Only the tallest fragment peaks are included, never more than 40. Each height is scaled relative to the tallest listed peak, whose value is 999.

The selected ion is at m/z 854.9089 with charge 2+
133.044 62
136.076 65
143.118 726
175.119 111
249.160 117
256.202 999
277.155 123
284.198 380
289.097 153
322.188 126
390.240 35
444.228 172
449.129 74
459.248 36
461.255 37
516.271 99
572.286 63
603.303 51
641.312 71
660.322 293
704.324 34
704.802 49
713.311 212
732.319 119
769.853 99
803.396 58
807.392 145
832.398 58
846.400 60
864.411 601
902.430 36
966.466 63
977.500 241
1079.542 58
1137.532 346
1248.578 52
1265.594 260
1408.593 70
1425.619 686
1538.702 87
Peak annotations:
- 133.044: immonium C(cam)
- 143.118: a(1)
- 175.119: y(1)
- 256.202: a(2)
- 284.198: b(2)
- 289.097: internal C[Carbamidomethyl]Q
- 322.188: y(2)
- 444.228: b(3)
- 449.129: internal C[Carbamidomethyl]QC[Carbamidomethyl]
- 459.248: y(3)
- 516.271: y(4)
- 572.286: b(4)
- 603.303: y(5)
- 660.322: y(6)
- 704.324: a(5)
- 704.802: y(12)-NH3(2+)
- 713.311: y(12)(2+)
- 732.319: b(5)
- 769.853: y(13)(2+)
- 807.392: y(7)
- 846.400: precursor-NH3(2+)
- 864.411: y(8)
- 902.430: b(7)
- 977.500: y(9)
- 1137.532: y(10)
- 1265.594: y(11)
- 1408.593: y(12)-NH3
- 1425.619: y(12)
- 1538.702: y(13)
Candidate sequences:
  [Carbamidomethyl]-LLC[Carbamidomethyl]QC[Carbamidomethyl]LGFGSGHFR | very likely
Calculated mass: 1707.7974 Da
Error: +3.4 ppm
Matched intensity: 90%
Protein: Fibronectin (FN1, P02751)
Taxon: Homo sapiens
Neutral mass: 1707.803 Da
Order not shown by the fragments: none

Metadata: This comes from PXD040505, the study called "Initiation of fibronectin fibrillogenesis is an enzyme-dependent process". This one is from Homo sapiens. Peptides were generated by digestion with trypsin. The peptide ions were fragmented by HCD.